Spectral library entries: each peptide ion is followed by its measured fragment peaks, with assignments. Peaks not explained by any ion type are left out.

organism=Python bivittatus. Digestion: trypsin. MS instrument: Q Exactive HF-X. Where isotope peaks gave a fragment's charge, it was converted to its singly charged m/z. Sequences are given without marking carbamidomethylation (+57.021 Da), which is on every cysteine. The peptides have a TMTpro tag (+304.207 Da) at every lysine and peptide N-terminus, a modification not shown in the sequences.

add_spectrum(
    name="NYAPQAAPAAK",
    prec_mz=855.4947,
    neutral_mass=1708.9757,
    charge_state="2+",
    peak_list={
    226.118: (49, "int PQ"),
    297.156: (55, "int APQ"),
    305.214: (197, "tag ion"),
    368.193: (75, "int APQA"),
    419.257: (280, "b1"),
    451.320: (313, "y1"),
    522.357: (182, "y2"),
    554.326: (165, "a2"),
    582.320: (517, "b2"),
    625.362: (160, "a3"),
    653.357: (939, "b3"),
    690.447: (1000, "y4"),
    761.484: (273, "y5"),
    832.521: (135, "y6"),
    878.469: (147, "b5"),
    949.506: (290, "b6"),
    1020.543: (382, "b7"),
    1057.632: (587, "y8"),
    1128.670: (85, "y9"),
    1709.981: (669, "precursor")
}
)
Match probability: 99%

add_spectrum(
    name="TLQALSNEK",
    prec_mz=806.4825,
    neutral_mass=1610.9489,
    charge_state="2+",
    peak_list={
    305.215: (602, "tag ion"),
    406.262: (559, "b1"),
    451.320: (1000, "y1"),
    519.348: (336, "b2"),
    580.363: (238, "y2"),
    647.406: (604, "b3"),
    694.405: (263, "y3"),
    718.442: (627, "b4"),
    781.438: (304, "y4"),
    831.527: (214, "b5"),
    1093.619: (192, "y7"),
    1206.703: (195, "y8")
}
)
Match probability: 99%